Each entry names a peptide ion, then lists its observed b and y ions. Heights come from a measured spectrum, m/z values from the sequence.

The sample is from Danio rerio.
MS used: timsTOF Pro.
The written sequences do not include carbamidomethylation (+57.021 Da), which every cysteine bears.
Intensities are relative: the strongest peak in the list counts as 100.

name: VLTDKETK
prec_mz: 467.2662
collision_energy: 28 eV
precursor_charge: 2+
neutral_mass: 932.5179
mass_to_charge: [721.373, 505.298, 834.457, 620.325, 377.203, 686.372, 248.160, 787.420, 314.207, 213.160, 557.329, 429.234]
y: [100.0, 27.3, 27.0, 22.0, 13.1, 7.2, 4.9, 2.3, 1.9, 1.6, 1.3, 0.4]
label: ["y6", "y4", "y7", "y5", "y3", "b6", "y2", "b7", "b3", "b2", "b5", "b4"]

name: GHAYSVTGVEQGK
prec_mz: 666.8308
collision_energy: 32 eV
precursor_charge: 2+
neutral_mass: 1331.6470
mass_to_charge: [560.304, 718.373, 516.220, 195.088, 332.193, 1067.537, 266.125, 617.325, 204.134, 615.289, 461.235, 429.188, 904.473, 1138.574, 716.336, 773.358, 872.426, 1001.469, 817.441, 1186.549]
y: [100.0, 100.0, 66.2, 63.6, 61.0, 57.1, 53.2, 52.0, 50.6, 50.6, 46.8, 40.3, 28.6, 27.3, 24.7, 23.4, 14.3, 14.3, 11.7, 11.7]
label: ["y5", "y7", "b5", "b2", "y3", "y10", "b3", "y6", "y2", "b6", "y4", "b4", "y9", "y11", "b7", "b8", "b9", "b10", "y8", "b12"]

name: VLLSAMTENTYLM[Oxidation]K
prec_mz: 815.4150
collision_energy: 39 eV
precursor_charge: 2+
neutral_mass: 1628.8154
mass_to_charge: [570.296, 213.160, 1015.477, 407.232, 1304.586, 484.313, 785.386, 1060.534, 615.353, 959.487, 671.343, 1417.670, 914.429, 413.276, 294.148, 716.401, 1217.554, 1146.517, 326.244]
y: [100.0, 68.4, 62.3, 51.0, 41.8, 36.7, 36.7, 36.7, 31.6, 31.6, 30.6, 29.6, 28.6, 27.5, 22.4, 20.4, 12.2, 10.2, 9.2]
label: ["y4", "b2", "y8", "y3", "y11", "b5", "y6", "b10", "b6", "b9", "y5", "y12", "y7", "b4", "y2", "b7", "y10", "y9", "b3"]

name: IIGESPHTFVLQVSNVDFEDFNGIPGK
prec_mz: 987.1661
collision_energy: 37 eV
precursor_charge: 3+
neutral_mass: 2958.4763
mass_to_charge: [597.830, 301.187, 992.512, 585.336, 711.393, 732.404, 1378.682, 661.859, 754.909, 1114.547, 418.219, 811.930, 883.423, 939.965, 471.293, 918.978, 1081.568, 1322.710, 1538.712, 1063.034, 861.465, 1330.156, 1273.614, 500.271, 769.860, 982.499, 1123.542, 1238.569, 976.473, 413.239, 835.431, 669.322, 819.394, 1367.161, 1057.034, 847.431, 414.271, 1274.129, 1421.779]
y: [100.0, 69.9, 65.9, 56.9, 55.3, 48.8, 48.8, 45.5, 44.7, 43.9, 43.1, 42.3, 42.3, 42.3, 39.0, 38.2, 35.8, 33.3, 26.8, 25.2, 24.4, 24.4, 23.6, 20.3, 20.3, 19.5, 19.5, 19.5, 17.9, 17.1, 17.1, 16.3, 16.3, 15.4, 14.6, 8.1, 7.3, 7.3, 7.3]
label: ["b11 2+", "y3", "b18 2+", "y6", "b13 2+", "y7", "b25 2+", "b12 2+", "b14 2+", "b20 2+", "b8 2+", "b15 2+", "y16 2+", "y17 2+", "y5", "b17 2+", "b10", "b12", "y14", "y19 2+", "b16 2+", "b24 2+", "b23 2+", "b5", "y14 2+", "b9", "y10", "y11", "y9", "b4", "b8", "y12 2+", "y15 2+", "y25 2+", "b19 2+", "y8", "y4", "y23 2+", "b13"]

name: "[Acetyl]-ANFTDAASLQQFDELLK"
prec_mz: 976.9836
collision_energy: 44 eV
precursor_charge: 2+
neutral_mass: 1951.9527
mass_to_charge: [476.214, 260.197, 591.241, 375.166, 662.278, 373.281, 733.315, 617.350, 228.098, 892.477, 1220.652, 502.324, 820.347, 764.419, 1291.689, 1477.753, 1020.536, 1336.617, 1362.726, 1133.620]
y: [100.0, 72.8, 60.7, 52.5, 52.5, 50.6, 36.1, 29.7, 26.0, 25.3, 20.9, 20.3, 19.6, 16.5, 14.6, 14.6, 12.7, 12.0, 7.6, 7.0]
label: ["b4", "y2", "b5", "b3", "b6", "y3", "b7", "y5", "b2", "y7", "y10", "y4", "b8", "y6", "y11", "y13", "y8", "b12", "y12", "y9"]

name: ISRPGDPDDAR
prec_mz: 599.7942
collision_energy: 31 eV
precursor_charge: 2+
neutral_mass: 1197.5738
mass_to_charge: [573.263, 626.326, 953.432, 511.299, 246.156, 357.224, 842.364, 1024.469, 838.405, 688.290, 745.311, 361.183]
y: [100.0, 61.3, 51.4, 49.3, 45.8, 43.0, 21.1, 16.9, 14.8, 9.2, 7.7, 6.3]
label: ["y5", "b6", "b9", "b5", "y2", "b3", "y8", "b10", "b8", "y6", "y7", "y3"]

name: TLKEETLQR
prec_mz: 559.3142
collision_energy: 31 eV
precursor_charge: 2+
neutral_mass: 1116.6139
mass_to_charge: [775.394, 517.309, 343.234, 903.489, 646.352, 601.319, 303.178, 472.277, 416.262, 815.451]
y: [100.0, 30.5, 25.4, 25.4, 21.3, 14.2, 13.2, 11.7, 4.6, 4.6]
label: ["y6", "y4", "b3", "y7", "y5", "b5", "y2", "b4", "y3", "b7"]

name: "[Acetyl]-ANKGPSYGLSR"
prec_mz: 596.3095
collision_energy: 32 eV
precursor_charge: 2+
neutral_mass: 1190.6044
mass_to_charge: [836.426, 779.405, 432.257, 413.214, 595.320, 597.299, 682.352, 356.193, 760.362, 964.521, 375.235, 262.151, 228.098, 1017.500, 1078.564, 930.468, 510.267, 817.384]
y: [100.0, 55.6, 25.1, 18.9, 16.3, 15.0, 12.1, 7.5, 7.5, 5.1, 5.0, 4.9, 4.8, 4.3, 2.2, 2.0, 1.2, 1.1]
label: ["y8", "y7", "y4", "b4", "y5", "b6", "y6", "b3", "b7", "y9", "y3", "y2", "b2", "b10", "y10", "b9", "b5", "b8"]

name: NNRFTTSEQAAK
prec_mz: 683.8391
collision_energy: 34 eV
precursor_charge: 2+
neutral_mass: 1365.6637
mass_to_charge: [950.433, 546.288, 734.358, 289.187, 734.368, 821.390, 385.194, 1078.491, 633.310, 417.246, 532.263, 982.484, 218.150, 229.093, 835.416, 633.320, 1138.585, 1149.528, 1220.565]
y: [100.0, 74.2, 67.0, 63.9, 60.8, 60.8, 51.6, 48.5, 47.4, 46.4, 43.3, 42.3, 39.2, 35.1, 32.0, 28.9, 22.7, 21.7, 9.3]
label: ["b8", "y5", "b6", "y3", "y7", "b7", "b3", "b9", "b5", "y4", "b4", "y9", "y2", "b2", "y8", "y6", "y10", "b10", "b11"]

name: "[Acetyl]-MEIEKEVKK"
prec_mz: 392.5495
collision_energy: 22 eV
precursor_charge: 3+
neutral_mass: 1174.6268
mass_to_charge: [501.795, 437.274, 760.456, 503.319, 316.211, 374.276, 275.208, 631.414, 873.540, 303.101, 380.732]
y: [100.0, 66.4, 55.7, 49.3, 45.7, 45.7, 41.4, 28.6, 21.4, 16.4, 6.4]
label: ["y8 2+", "y7 2+", "y6", "y4", "y5 2+", "y3", "y2", "y5", "y7", "b2", "y6 2+"]

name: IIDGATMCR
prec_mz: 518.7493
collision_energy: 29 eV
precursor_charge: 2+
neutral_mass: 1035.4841
mass_to_charge: [810.323, 695.296, 567.238, 638.275, 342.202, 466.190, 923.407]
y: [100.0, 89.9, 82.0, 46.1, 41.6, 24.7, 22.5]
label: ["y7", "y6", "y4", "y5", "b3", "y3", "y8"]

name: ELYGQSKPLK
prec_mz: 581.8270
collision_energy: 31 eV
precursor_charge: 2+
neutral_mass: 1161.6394
mass_to_charge: [757.457, 357.250, 920.520, 572.377, 260.197, 485.345, 700.435, 243.134, 1016.541, 406.197, 463.219, 591.277, 903.457, 678.309, 806.404]
y: [100.0, 31.6, 22.5, 14.7, 13.7, 10.0, 9.5, 9.3, 6.7, 4.6, 4.0, 4.0, 4.0, 3.5, 2.1]
label: ["y7", "y3", "y8", "y5", "y2", "y4", "y6", "b2", "b9", "b3", "b4", "b5", "b8", "b6", "b7"]